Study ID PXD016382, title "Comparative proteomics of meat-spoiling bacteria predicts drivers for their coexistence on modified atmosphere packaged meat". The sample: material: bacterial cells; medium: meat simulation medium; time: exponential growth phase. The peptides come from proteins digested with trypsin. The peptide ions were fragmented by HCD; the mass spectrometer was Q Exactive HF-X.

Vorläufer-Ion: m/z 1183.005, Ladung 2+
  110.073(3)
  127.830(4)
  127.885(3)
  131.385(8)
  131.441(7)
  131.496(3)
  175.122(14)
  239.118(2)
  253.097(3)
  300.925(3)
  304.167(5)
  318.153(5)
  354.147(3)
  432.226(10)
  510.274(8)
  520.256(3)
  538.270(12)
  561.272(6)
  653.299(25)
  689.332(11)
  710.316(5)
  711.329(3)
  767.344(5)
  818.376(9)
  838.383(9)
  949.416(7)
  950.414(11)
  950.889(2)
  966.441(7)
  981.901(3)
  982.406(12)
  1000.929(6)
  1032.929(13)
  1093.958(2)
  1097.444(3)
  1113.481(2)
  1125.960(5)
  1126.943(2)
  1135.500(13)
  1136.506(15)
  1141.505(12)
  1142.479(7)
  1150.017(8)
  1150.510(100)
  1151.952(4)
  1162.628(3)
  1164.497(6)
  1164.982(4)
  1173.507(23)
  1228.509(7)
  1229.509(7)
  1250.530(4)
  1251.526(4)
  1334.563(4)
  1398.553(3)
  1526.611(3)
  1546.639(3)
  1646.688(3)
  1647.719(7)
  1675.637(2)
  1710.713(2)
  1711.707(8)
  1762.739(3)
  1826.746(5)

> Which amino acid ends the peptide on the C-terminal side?
Arginine, i.e. R.

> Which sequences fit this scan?
1. IGETHDGGAQM[Oxidation]DWM[Oxidation]DQEQER (good, 90%)

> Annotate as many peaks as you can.
653.299 is b6+, 175.122 is y1+, 538.270 is b5+, 689.332 is y5+, 432.226 is y3+, 838.383 is b9+, 510.274 is a5+, 1229.509 is b12+ M+1, 949.416 is b10-NH3+, 966.441 is b10+, 1228.509 is b12+, 561.272 is y4+, 710.316 is b7+, 304.167 is y2+, 767.344 is b8+, 520.256 is b5-H2O+, 110.073 is immonium H, 354.147 is THD internal, 1113.481 is b11+

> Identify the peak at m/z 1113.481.
m/z 1113.481 is assigned as b11+, that is, the first 11 residues (IGETHDGGAQM), charge 1+.

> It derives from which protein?
Elongation factor G (fusA, A0AAW9K0V5, Carnobacterium maltaromaticum), residues 41 to 60.